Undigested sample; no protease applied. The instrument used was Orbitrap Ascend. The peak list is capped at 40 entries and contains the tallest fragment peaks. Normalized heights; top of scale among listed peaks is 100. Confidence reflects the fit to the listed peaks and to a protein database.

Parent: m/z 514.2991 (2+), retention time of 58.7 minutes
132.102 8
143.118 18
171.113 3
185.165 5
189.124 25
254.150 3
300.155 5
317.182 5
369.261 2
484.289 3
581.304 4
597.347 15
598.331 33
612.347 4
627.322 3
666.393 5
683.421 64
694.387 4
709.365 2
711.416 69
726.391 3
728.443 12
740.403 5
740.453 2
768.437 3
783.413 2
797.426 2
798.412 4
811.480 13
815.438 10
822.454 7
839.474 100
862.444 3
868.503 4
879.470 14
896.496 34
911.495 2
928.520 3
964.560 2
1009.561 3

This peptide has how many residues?
The peptide is 9 residues long.

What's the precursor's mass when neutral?
By the relation M = (m/z − 1.00728) × 2, M is 1026.584 Da.

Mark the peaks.
132.102 = y1, 189.124 = y2, 317.182 = y3, 815.438 = y7, 928.520 = y8, 369.261 = b3, 484.289 = b4, 598.331 = b5, 711.416 = b6, 839.474 = b7, 896.496 = b8, 171.113 = y2-H2O, 300.155 = y3-NH3, 797.426 = y7-H2O, 798.412 = y7-NH3, 911.495 = y8-NH3, 581.304 = b5-NH3, 694.387 = b6-NH3, 822.454 = b7-NH3, 879.470 = b8-NH3, 185.165 = a2, 683.421 = a6, 811.480 = a7, 868.503 = a8

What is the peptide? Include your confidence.
VLRDNIQGI
Assignment confidence: 0.99

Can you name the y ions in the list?
y1, y2, y3, y7 and y8.